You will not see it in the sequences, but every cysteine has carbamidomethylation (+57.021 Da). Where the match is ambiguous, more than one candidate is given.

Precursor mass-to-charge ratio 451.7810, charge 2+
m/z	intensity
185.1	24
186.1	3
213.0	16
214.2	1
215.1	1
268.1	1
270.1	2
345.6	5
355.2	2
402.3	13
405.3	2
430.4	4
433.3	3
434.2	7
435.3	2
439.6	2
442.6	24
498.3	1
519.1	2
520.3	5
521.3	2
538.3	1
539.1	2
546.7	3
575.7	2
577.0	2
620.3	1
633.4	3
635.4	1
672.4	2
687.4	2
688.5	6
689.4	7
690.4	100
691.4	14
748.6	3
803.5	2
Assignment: VIGIDHIK[Label:13C(6)15N(2)]
Probability correct: 99%
Not ruled out: n/a
Elemental formula: C35[13C]6H71N9[15N]2O11 | Monoisotopic mass: 901.5477 Da | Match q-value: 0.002 | Species: Homo sapiens | Neutral mass: 901.547 Da | Order not fixed by the main ion series: I7-K8
Annotated peaks: 405.3: y3 | 520.3: y4 | 633.4: y5 | 690.4: y6 | 345.6: y6^2 | 803.5: y7 | 402.3: y7^2 | 213.0: b2 | 270.1: b3 | 498.3: b5 | 635.4: b6 | 672.4: y6-H2O | 185.1: a2 | 442.6: precursor-H2O^2 | 521.3: y4 isotope | 691.4: y6 isotope

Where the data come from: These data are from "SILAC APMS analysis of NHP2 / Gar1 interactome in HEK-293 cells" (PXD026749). The material is from Homo sapiens. Sample details: strain: HEK293 Flp-In T-REx; material: GFP-Trap immunoprecipitate from whole-cell extract; treatment: doxycycline induction of GFP-tagged bait; time: 3 h induction; extract: SDS-PAGE gel slices, in-gel trypsin digest; mixed silac conditions: parental control cells (light), GFP-NHP2 (medium), GFP-GAR1 (heavy). Proteins were proteolysed with trypsin. Spectra were acquired on LTQ Orbitrap Elite. The fragment scans are low resolution (about ±0.5 m/z).